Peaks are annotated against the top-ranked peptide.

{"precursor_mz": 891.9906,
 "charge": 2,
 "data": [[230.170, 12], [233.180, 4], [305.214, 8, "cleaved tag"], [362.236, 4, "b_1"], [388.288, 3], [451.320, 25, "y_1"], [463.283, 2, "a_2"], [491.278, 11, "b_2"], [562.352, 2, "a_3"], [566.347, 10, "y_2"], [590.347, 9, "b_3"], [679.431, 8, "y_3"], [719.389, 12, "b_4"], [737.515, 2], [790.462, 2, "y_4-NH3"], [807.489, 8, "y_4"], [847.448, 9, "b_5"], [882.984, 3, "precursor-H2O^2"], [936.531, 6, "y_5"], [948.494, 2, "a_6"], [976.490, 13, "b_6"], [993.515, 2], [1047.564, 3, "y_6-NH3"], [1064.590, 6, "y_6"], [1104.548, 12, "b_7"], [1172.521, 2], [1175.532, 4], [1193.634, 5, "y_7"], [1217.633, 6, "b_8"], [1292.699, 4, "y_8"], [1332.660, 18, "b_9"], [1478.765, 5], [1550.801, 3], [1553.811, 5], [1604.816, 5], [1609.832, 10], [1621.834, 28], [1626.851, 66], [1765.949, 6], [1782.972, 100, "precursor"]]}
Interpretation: [+304.2071]-GEVEQEQLDK[+304.2071] (99%)
Monoisotopic mass: 1781.9656 Da
Matched intensity: 65%
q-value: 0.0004
Protein: Calcium-transporting ATPase (ATP2B4, A0A9F5IN79)
Position in protein: 445-454
Organism: Python bivittatus

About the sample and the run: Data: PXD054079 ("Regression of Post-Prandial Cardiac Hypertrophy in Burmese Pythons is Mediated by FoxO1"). Sample from Python bivittatus. The sample: material: heart ventricle tissue; mixed: pooled feeding timepoints (TMT multiplex). The digest was prepared with trypsin. Spectra were acquired on Q Exactive HF-X. Fragments with a clear isotope pattern were recalculated as singly charged ions.